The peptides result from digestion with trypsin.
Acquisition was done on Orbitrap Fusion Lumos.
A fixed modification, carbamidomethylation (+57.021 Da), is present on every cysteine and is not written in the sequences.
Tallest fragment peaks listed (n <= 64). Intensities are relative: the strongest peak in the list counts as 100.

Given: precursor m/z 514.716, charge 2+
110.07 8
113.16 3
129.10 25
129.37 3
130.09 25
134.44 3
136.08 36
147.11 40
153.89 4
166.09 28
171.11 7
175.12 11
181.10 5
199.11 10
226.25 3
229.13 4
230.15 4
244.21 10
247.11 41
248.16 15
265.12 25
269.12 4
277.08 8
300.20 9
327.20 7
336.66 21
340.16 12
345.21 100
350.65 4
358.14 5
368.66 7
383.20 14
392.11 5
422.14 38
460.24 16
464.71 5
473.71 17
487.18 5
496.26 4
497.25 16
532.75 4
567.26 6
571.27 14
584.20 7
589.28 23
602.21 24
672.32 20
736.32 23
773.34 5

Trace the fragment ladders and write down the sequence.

For the precursor at m/z 514.716 in charge state 2+, the neutral mass is 1027.417 Da.

y series, reading in from the C-terminus, initial value water plus a proton (19.018):
y1 147.11: +128.09 = K
y2 248.16: +101.05 = T
y3 345.21: +97.05 = P
y4 460.24: +115.03 = D
y5 589.28: +129.04 = E
y6 736.32: +147.04 = M(+15.99)
Last y ion to whole peptide (MH+): 292.10 = a gap (could be E + Y, in either order)

The steps fix (292.10 Da)M(+15.99)EDPTK, where a mass stands for residues that they leave open.

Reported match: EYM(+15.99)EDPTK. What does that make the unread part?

EY weighs 292.106, for the gap of 292.10.
The whole peptide comes to 1027.417 Da, against 1027.417 measured.

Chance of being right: 99%
What each peak is: 147.11 is y1, 248.16 is y2, 345.21 is y3, 460.24 is y4, 589.28 is y5, 736.32 is y6, 368.66 is y6 2+, 129.10 is y1-H2O, 130.09 is y1-NH3, 230.15 is y2-H2O, 327.20 is y3-H2O, 571.27 is y5-H2O, 672.32 is y6-CH4SO, 336.66 is y6-CH4SO 2+, 422.14 is b3-H2O, 265.12 is a2, 171.11 is internal-PT-CO, 181.10 is internal-PT-H2O, 199.11 is internal-PT, 277.08 is internal-M(+15.99)E, 392.11 is internal-M(+15.99)ED, 136.08 is imm. Y